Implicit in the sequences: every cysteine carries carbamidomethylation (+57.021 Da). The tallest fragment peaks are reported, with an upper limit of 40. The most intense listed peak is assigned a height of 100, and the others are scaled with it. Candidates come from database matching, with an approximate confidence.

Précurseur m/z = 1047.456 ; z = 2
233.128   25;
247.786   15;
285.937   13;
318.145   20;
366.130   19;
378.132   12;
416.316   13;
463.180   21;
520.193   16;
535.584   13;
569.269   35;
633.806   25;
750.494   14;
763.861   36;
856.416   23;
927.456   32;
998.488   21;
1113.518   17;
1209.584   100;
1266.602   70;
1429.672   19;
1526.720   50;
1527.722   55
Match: SDYSDPYGPGGAASTVGSSYR
Certainty: 90%
Formula: C89H128N24O35
Organism: Chaetomium thermophilum
Marked peaks: 318.145 is int PYG | 366.130 is b3 | 463.180 is int YSDP | 569.269 is y5 | 633.806 is y14++ | 763.861 is y16++ | 856.416 is y8 | 927.456 is y9 | 998.488 is y10 | 1209.584 is y13 | 1266.602 is y14 | 1429.672 is y15 | 1526.720 is y16 | 1527.722 is y16 isotope

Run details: Sample organism: Thermochaetoides thermophila. Sample conditions: material: purified mitochondrial complex I. Peptides were generated by digestion with trypsin. MS2 spectra: HCD, acquired on Orbitrap Fusion Lumos.